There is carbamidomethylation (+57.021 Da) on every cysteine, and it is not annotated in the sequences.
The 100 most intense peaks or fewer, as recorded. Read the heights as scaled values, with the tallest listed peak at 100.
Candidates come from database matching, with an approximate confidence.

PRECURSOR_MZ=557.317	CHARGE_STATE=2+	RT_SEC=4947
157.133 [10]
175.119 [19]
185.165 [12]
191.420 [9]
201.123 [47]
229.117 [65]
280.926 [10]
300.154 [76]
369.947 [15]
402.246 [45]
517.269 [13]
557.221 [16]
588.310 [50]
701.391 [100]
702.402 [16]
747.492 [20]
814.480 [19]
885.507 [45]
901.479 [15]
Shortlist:
1. VEAILADGVAR (almost certain, 99%)
Mods: none; Chemical formula: C48H84N14O16; Backbone bonds with an ion: 7 of 10; Observed mass: 1112.619 Da; Order taken from the database: V1-E2, G8-A10
Annotated peaks:
y(7) 701.391
b(3) 300.154
b(2) 229.117
y(6) 588.310
a(2) 201.123
y(9) 885.507
y(4) 402.246
y(8) 814.480
y(1) 175.119
y(5) 517.269

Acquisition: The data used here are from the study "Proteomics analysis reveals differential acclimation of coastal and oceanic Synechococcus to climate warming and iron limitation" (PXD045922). Conditions of this sample: organism: Synechococcus sp; material: cells; medium: Aquil synthetic seawater. enzyme=trypsin. Analysis was carried out on Q Exactive.